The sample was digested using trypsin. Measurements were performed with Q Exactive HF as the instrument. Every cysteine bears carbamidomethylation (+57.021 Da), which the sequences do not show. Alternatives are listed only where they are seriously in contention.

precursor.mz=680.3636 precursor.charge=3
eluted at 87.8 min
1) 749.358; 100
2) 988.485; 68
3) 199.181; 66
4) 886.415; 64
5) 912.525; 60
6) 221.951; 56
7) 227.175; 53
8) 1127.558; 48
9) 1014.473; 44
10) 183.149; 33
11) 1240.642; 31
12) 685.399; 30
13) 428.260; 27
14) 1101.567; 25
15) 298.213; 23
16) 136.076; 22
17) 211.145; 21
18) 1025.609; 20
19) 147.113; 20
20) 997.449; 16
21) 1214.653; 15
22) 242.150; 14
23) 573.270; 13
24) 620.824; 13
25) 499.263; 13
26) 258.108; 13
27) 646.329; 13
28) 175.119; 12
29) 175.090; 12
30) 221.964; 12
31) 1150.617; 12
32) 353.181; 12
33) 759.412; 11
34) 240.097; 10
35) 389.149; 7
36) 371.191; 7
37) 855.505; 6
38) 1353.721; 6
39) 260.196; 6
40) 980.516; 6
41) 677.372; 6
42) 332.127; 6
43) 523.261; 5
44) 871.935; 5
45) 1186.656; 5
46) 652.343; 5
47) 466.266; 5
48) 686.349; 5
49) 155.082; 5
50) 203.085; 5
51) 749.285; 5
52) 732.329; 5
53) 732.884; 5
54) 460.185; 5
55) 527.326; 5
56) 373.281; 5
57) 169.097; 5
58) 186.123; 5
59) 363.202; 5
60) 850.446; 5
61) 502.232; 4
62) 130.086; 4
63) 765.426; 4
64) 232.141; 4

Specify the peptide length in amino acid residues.
Number of residues: 17.

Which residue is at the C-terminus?
Arginine, i.e. R.

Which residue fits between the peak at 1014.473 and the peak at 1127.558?
The interval measures 113.085 and matches leucine or isoleucine (L/I), residue mass 113.084.

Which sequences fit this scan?
LLAMEQLLIQHPEYQGR
Match confidence: 99%

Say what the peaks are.
mz,ion
136.076,imm. Y
175.090,internal AM-CO
175.119,y1
199.181,a2
203.085,internal AM
227.175,b2
232.141,y2
240.097,internal EQ-H2O
242.150,internal QL
258.108,internal EQ
298.213,b3
332.127,internal AME
353.181,internal EQL-H2O
371.191,internal EQL
389.149,internal MEQ
460.185,internal AMEQ
502.232,internal MEQL
523.261,y4
620.824,y10++
677.372,y11++
686.349,b6
732.329,y6-NH3
732.884,y12-NH3++
749.358,y6
886.415,y7
912.525,b8
997.449,y8-NH3
1014.473,y8
1025.609,b9
1127.558,y9
1240.642,y10
1353.721,y11

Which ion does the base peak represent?
mz=749.358; ion=y6; description=the last 6 residues (PEYQGR), charge 1+

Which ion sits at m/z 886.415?
Peak at m/z 886.415, assigned y7: the last 7 residues (HPEYQGR), charge 1+.

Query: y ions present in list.
y1, y2, y4, y6, y7, y8, y9, y10 and y11.

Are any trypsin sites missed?
None.